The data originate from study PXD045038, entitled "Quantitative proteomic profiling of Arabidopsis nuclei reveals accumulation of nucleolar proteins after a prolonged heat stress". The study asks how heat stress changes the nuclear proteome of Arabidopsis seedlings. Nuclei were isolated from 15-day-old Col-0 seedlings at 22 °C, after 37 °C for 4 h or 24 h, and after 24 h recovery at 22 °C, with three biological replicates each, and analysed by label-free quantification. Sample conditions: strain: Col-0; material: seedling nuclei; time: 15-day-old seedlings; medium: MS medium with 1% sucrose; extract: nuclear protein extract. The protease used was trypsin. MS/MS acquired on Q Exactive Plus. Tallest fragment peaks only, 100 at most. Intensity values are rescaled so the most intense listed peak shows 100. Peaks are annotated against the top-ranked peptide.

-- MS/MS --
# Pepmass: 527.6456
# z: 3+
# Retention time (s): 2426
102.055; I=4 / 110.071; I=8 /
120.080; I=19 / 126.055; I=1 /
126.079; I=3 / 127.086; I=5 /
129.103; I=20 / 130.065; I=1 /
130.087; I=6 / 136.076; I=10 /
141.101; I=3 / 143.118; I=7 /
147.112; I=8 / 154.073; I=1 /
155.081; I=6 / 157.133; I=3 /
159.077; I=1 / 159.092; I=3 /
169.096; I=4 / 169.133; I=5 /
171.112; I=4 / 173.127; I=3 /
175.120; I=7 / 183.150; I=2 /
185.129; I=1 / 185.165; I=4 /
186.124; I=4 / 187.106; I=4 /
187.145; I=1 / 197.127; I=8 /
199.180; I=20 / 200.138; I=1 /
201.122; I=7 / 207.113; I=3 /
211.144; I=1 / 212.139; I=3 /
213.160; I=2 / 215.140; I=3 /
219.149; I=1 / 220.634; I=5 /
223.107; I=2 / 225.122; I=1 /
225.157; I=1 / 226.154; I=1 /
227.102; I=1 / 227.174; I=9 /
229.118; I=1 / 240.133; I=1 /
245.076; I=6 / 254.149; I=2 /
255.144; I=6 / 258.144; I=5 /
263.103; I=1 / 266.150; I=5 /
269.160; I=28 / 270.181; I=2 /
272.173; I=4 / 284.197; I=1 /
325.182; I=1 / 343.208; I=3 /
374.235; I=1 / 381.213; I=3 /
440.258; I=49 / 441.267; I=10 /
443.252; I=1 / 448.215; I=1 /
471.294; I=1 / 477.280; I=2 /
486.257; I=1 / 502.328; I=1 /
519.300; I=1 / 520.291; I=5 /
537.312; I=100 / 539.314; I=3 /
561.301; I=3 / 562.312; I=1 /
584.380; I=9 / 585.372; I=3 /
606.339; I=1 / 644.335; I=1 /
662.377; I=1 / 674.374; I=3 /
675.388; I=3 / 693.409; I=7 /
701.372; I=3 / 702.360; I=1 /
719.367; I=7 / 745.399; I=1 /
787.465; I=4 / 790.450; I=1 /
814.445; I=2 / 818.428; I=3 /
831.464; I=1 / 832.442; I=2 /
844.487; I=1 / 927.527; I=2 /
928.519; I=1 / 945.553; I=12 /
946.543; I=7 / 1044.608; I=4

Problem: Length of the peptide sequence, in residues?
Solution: Length: 15 residues.

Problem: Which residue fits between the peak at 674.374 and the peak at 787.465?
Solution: The gap equals 113.091 and corresponds to leucine or isoleucine (L/I), which has a residue mass of 113.084.

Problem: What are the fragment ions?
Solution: y5 = 537.312; y4 = 440.258; y5^2 = 269.160; a2 = 199.180; F immonium = 120.080; b9 = 945.553; b2 = 227.174; internal-VP = 197.127; internal-DL-28 = 201.122; y1 = 175.120; y7 = 693.409; internal-LG-28 = 143.118; y2-17 = 255.144; internal-VP-28 = 169.133; y5-17 = 520.291; internal-TGV = 258.144; y4^2 = 220.634; internal-PPA = 266.150; y2 = 272.173; internal-GK = 186.124; internal-LG = 171.112; b10 = 1044.608; b7 = 787.465; internal-PA = 169.096; y3 = 343.208; internal-PA-28 = 141.101; b6 = 674.374; internal-LT = 215.140; b9-18 = 927.527; internal-GVP = 254.149; b9-17 = 928.519; internal-DL = 229.118; internal-GKFD = 448.215; internal-TG = 159.077; internal-LT-28 = 187.145; internal-TGV-18 = 240.133; internal-FD = 263.103; b3 = 284.197

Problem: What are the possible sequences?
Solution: LLGKFDLTGVPPAPR
Posterior probability: 99%
Other contenders: none close

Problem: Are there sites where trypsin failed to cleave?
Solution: Yes: after K4 (1 in all).

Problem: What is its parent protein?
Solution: Heat shock 70 kDa protein BIP2 (BIP2, Q39043), residues 486 to 500; number of other genes with the same peptide: 1.